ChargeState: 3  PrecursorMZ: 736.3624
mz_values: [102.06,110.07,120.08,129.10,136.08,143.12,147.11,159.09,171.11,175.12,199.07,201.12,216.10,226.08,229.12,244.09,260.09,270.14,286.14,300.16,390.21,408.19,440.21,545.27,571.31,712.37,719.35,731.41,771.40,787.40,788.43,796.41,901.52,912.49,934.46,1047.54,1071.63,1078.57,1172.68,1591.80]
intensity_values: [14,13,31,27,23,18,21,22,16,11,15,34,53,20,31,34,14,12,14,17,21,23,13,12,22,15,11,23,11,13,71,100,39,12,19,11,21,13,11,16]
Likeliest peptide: NEDGSIPATFQIYHMIGWK
Confidence: very likely
Molecular formula: C101H147N25O29S; Calculated mass: 2206.0517 Da; Precursor error: +6.2 ppm; Share of listed intensity explained: 62%; Backbone bonds with an ion: 8 of 18; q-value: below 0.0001; Source protein: Arginine-hydroxylase NDUFAF5, mitochondrial (Ndufaf5, A2APY7); Position in protein: 292-310; Protein's organism: Mus musculus; Precursor neutral mass: 2206.065 Da; Stretches of unproven order: N1-E2, D3-I6, P7-A8, T9-Q11, H14-I16, G17-W18
Assigned peaks:
  102.06 imm(E)
  110.07 imm(H)
  120.08 imm(F)
  129.10 y1-H2O
  136.08 imm(Y)
  143.12 internal-IG-CO
  147.11 y1
  159.09 imm(W)
  171.11 internal-IG
  201.12 internal-SI
  216.10 a2
  226.08 b2-H2O
  244.09 b2
  260.09 internal-DGS
  270.14 internal-PAT
  390.21 y3
  545.27 internal-PATFQ
  712.37 y11 2+
  771.40 y6
  787.40 y13-H2O 2+
  796.41 y13 2+
  934.46 y7
  1047.54 y8
  1591.80 y13
Apparently also in the isolation window: DIATGLIGPLITC[Carbamidomethyl]K (2+), giving b2 229.12, b3 300.16, y3 408.19, b6 571.31, y6 731.41, y7 788.43, y8 901.52, y10 1071.63

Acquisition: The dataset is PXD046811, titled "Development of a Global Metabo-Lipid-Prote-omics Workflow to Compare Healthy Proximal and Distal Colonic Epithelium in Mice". Sample origin: Mus musculus. Experimental condition: genotype: wild type; health: healthy. For digestion, trypsin was used. Instrument and fragmentation method: Q Exactive HF-X, HCD.